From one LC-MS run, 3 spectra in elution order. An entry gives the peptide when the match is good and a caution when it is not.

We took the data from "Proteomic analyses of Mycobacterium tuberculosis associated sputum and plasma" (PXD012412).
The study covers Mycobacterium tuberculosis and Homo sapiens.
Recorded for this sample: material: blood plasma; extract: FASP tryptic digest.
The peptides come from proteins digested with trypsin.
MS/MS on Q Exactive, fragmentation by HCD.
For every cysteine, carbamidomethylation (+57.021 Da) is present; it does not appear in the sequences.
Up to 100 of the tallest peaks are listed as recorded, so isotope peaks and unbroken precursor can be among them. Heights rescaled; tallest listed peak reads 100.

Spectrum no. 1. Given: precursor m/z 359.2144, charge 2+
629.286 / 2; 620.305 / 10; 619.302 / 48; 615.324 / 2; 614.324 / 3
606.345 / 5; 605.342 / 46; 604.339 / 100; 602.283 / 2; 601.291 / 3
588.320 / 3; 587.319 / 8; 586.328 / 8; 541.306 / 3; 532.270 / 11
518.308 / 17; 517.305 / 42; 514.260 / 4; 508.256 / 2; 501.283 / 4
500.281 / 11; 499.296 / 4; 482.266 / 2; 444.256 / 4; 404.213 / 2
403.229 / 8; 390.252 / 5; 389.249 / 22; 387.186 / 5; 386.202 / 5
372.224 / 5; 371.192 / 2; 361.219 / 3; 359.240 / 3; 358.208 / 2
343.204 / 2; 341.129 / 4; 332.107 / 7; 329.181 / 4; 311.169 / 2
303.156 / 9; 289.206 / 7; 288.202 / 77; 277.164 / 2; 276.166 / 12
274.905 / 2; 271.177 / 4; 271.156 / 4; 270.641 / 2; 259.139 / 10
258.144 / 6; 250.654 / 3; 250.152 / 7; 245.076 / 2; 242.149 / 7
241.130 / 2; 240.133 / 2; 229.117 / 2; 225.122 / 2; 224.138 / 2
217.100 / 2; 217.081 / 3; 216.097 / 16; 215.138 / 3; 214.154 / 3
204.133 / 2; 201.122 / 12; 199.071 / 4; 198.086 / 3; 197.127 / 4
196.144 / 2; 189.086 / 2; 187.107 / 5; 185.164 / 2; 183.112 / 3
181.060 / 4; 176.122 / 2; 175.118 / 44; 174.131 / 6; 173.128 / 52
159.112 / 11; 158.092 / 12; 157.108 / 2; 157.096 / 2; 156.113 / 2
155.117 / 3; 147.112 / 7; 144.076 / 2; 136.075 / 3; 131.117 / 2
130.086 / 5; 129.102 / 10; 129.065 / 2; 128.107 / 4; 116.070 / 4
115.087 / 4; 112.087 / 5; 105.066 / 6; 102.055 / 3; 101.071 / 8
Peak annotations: 175.118 y1 +R, 288.202 y2 +I, 389.249 y3 +T, 517.305 y5 +GA, 604.339 y6 +S, 201.122 b2 +LS, 258.144 b3 +G, 329.181 b4 +A, 157.108 y1-H2O, 158.092 y1-NH3, 271.177 y2-NH3, 372.224 y3-NH3, 499.296 y5-H2O, 500.281 y5-NH3, 250.152 y5-H2O²⁺, 586.328 y6-H2O, 183.112 b2-H2O, 240.133 b3-H2O, 311.169 b4-H2O, 173.128 a2, 101.071 int. GA-CO, 129.065 int. GA, 197.127 int. TI-H2O, 198.086 int. SGA-H2O, 215.138 int. TI, 216.097 int. SGA, 112.087 immonium R-NH3, 174.131 a2 13C, 176.122 y1 13C, 217.100 int. SGA 13C, 250.654 y5-H2O²⁺ 13C, 289.206 y2 13C, 390.252 y3 13C, 501.283 y5-NH3 13C, 518.308 y5 13C, 605.342 y6 13C, 606.345 y6 13C2
Putative IDs:
  LSGATIR, uncertain
  LSGATLR, uncertain

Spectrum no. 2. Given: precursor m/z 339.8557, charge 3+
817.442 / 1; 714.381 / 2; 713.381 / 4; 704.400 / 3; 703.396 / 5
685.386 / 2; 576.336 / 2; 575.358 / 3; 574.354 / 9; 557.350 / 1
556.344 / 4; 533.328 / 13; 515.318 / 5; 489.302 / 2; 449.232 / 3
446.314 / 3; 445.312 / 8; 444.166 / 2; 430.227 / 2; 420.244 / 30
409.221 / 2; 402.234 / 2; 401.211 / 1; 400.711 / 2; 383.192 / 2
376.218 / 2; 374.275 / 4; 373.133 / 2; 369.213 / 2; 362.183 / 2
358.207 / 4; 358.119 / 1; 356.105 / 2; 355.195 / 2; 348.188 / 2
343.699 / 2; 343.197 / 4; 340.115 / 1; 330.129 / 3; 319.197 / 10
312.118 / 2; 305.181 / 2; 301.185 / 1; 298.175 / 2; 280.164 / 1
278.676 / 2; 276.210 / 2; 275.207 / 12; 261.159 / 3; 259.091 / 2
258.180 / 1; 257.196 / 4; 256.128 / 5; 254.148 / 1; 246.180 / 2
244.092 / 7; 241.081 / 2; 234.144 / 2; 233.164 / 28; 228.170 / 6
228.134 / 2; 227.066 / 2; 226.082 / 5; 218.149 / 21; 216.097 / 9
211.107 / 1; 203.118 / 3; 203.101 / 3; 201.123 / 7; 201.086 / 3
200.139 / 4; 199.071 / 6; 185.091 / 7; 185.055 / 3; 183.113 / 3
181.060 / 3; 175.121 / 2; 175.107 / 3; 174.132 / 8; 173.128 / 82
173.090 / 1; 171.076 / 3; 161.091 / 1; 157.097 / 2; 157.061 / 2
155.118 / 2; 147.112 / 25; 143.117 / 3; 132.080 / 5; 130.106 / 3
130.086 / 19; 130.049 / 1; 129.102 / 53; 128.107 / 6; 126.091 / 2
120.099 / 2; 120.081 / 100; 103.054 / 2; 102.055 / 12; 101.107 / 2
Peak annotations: 147.112 y1 +K, 275.207 y2 +K, 374.275 y3 +V, 445.312 y4 +A, 574.354 y5 +E, 703.396 y6 +E, 817.442 y7 +N, 409.221 y7²⁺, 201.123 b2 +SL, 129.102 y1-H2O, 130.086 y1-NH3, 257.196 y2-H2O, 258.180 y2-NH3, 556.344 y5-H2O, 278.676 y5-H2O²⁺, 685.386 y6-H2O, 343.197 y6-H2O²⁺, 400.711 y7-NH3²⁺, 183.113 b2-H2O, 173.128 a2, 312.118 int. EEA-H2O, 330.129 int. EEA, 373.133 int. NEE, 101.107 immonium K, 102.055 immonium E, 130.106 y1-H2O 13C, 174.132 a2 13C, 276.210 y2 13C, 343.699 y6-H2O²⁺ 13C, 401.211 y7-NH3²⁺ 13C, 446.314 y4 13C, 557.350 y5-H2O 13C, 575.358 y5 13C, 704.400 y6 13C
Putative IDs:
  SLNEEAVKK, secure
Chemical formula: C43H76N12O16 | Monoisotopic mass: 1016.5502 Da | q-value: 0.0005 | Protein: Alpha-2-macroglobulin (A2M, P01023) | Position in protein: 1169-1177 | Species: Homo sapiens

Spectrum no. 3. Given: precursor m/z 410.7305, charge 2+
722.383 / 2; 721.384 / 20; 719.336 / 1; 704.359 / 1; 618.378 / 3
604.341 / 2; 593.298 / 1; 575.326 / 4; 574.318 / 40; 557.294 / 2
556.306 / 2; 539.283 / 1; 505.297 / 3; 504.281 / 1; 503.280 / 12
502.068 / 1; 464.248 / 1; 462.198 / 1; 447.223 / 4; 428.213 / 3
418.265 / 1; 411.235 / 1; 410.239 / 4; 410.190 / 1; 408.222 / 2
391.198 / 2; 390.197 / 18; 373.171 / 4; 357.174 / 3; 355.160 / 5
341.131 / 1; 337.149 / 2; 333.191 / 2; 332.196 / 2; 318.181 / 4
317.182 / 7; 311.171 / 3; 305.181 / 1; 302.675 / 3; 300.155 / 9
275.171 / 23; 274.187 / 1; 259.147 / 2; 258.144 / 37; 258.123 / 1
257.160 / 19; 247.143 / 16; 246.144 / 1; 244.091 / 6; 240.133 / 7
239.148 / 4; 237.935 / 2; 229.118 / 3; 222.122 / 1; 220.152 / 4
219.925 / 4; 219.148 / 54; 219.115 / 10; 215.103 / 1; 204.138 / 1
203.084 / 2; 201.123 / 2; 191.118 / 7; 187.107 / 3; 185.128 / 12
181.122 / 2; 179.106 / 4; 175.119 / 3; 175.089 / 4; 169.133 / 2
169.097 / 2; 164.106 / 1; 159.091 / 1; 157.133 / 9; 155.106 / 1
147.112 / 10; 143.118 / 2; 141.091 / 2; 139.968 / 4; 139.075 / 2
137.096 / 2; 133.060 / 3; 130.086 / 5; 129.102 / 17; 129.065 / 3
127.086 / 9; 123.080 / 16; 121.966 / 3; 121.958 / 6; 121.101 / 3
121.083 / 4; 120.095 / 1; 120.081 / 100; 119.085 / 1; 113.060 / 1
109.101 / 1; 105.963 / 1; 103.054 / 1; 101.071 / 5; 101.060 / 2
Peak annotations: 147.112 y1 +K, 275.171 y2 +Q, 390.197 y3 +D, 503.280 y4 +L, 574.318 y5 +A, 721.384 y6 +F, 247.143 b2 +VF, 318.181 b3 +A, 129.102 y1-H2O, 130.086 y1-NH3, 257.160 y2-H2O, 258.144 y2-NH3, 373.171 y3-NH3, 556.306 y5-H2O, 557.294 y5-NH3, 704.359 y6-NH3, 219.148 a2, 157.133 int. AL-CO, 185.128 int. AL, 201.123 int. LD-CO, 229.118 int. LD, 244.091 int. DQ, 300.155 int. ALD, 332.196 int. FAL, 357.174 int. LDQ, 428.213 int. ALDQ, 447.223 int. FALD, 101.071 immonium Q, 120.081 immonium F, 121.083 immonium F 13C, 220.152 a2 13C, 259.147 y2-NH3 13C, 391.198 y3 13C, 504.281 y4 13C, 575.326 y5 13C, 722.383 y6 13C
Putative IDs:
  VFALDQK, secure
Chemical formula: C38H61N9O11 | Monoisotopic mass: 819.4491 Da | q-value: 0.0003